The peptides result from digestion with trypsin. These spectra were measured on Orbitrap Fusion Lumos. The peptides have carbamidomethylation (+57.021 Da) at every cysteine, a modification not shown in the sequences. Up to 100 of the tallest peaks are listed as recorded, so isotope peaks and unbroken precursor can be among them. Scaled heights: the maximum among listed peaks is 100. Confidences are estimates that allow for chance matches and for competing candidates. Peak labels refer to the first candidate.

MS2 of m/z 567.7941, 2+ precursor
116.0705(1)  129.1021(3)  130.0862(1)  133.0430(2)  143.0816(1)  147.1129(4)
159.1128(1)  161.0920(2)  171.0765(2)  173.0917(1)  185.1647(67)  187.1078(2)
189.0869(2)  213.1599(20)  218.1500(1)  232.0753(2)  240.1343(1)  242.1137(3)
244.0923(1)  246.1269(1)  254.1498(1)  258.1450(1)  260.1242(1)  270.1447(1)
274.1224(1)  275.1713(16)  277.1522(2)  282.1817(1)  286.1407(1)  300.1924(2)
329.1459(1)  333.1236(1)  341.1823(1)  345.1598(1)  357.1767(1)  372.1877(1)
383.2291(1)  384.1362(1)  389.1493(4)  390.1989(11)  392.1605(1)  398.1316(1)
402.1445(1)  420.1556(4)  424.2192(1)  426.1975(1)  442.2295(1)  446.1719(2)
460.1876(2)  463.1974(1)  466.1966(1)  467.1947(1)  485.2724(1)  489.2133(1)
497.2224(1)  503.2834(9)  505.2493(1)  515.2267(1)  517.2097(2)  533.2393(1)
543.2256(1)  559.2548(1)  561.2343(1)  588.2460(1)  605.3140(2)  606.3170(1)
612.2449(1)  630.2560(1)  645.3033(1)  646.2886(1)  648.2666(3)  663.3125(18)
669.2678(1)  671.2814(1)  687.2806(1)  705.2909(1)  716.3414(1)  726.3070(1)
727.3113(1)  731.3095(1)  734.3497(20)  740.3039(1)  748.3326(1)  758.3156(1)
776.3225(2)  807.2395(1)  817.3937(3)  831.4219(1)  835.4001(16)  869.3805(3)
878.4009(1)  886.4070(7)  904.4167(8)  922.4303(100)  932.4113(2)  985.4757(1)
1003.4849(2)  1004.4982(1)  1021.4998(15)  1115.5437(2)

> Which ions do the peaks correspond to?
y1-H2O = 129.1021; y1-NH3 = 130.0862; immonium C(cam) = 133.0430; y1 = 147.1129; internal VS-CO = 159.1128; internal ST-CO = 161.0920; internal ST-H2O = 171.0765; internal TA = 173.0917; a2 = 185.1647; internal VS = 187.1078; internal ST = 189.0869; b2 = 213.1599; y2 = 218.1500; internal AC = 232.0753; internal STA-H2O = 242.1137; internal DGA = 244.0923; internal CL-CO = 246.1269; y3-NH3 = 258.1450; internal STA = 260.1242; internal CL = 274.1224; y3 = 275.1713; b3-H2O = 282.1817; internal LDG = 286.1407; b3 = 300.1924; internal TAC = 333.1236; internal ACL = 345.1598; internal LDGA = 357.1767; y4-H2O = 372.1877; b4-H2O = 383.2291; internal CLD = 389.1493; y4 = 390.1989; internal STAC = 420.1556; internal CLDG = 446.1719; internal ACLD = 460.1876; y5-H2O = 485.2724; y5 = 503.2834; y6-H2O = 645.3033; y6-NH3 = 646.2886; y6 = 663.3125; y7-H2O = 716.3414; y7 = 734.3497; y8-H2O = 817.3937; y8 = 835.4001; y9-H2O = 904.4167; y9 = 922.4303; y10-H2O = 1003.4849; y10 = 1021.4998

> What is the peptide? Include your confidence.
IVSTACLDGAK
Est. probability: 99%